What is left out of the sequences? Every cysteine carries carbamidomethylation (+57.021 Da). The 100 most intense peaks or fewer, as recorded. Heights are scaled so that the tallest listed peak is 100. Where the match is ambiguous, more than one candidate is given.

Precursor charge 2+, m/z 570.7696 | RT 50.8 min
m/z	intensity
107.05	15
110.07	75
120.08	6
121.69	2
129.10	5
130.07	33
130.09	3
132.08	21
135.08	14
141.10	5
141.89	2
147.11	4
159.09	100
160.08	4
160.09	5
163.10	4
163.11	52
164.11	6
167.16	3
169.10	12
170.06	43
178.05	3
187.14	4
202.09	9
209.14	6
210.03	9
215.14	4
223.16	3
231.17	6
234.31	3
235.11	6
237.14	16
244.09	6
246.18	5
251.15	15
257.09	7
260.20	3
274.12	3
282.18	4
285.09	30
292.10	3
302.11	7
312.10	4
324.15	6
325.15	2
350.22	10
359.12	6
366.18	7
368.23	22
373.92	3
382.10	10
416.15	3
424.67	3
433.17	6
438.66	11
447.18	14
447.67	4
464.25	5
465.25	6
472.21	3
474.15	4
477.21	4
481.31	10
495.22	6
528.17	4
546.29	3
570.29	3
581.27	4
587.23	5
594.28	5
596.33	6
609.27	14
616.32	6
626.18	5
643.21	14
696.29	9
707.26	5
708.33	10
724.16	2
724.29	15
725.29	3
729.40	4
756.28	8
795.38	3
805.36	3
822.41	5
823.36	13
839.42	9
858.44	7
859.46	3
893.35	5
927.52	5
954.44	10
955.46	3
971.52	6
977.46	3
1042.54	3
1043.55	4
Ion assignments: [(110.07, "imm H"), (159.09, "imm W"), (160.09, "imm W+i"), (231.17, "y_2"), (274.12, "a_2"), (302.11, "b_2"), (350.22, "y_3-H2O"), (359.12, "internal-DNE"), (366.18, "internal-DLH"), (368.23, "y_3"), (416.15, "b_3"), (447.18, "b_7-NH3(2+)"), (447.67, "b_7-NH3(2+)+i"), (465.25, "internal-DLHV"), (474.15, "internal-DNED"), (481.31, "y_4"), (495.22, "internal-EDLH"), (528.17, "b_4-NH3"), (596.33, "y_5"), (643.21, "b_5-NH3"), (756.28, "b_6-NH3"), (822.41, "y_7-NH3"), (839.42, "y_7"), (893.35, "b_7-NH3"), (954.44, "y_8")]
Peptide matches:
* WDNEDLHVL (0.99)
Modifications: none; Chemical formula: C51H73N13O17; Calculated mass: 1139.5247 Da; Error: -0.1 ppm; Explained intensity: 38%; Cleavages seen: 7 of 8; Precursor neutral mass: 1139.525 Da; Residues whose order the peaks leave open: V8-L9

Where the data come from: The peptides result from digestion with trypsin. The mass spectrometer used was Q Exactive, with HCD as the fragmentation method.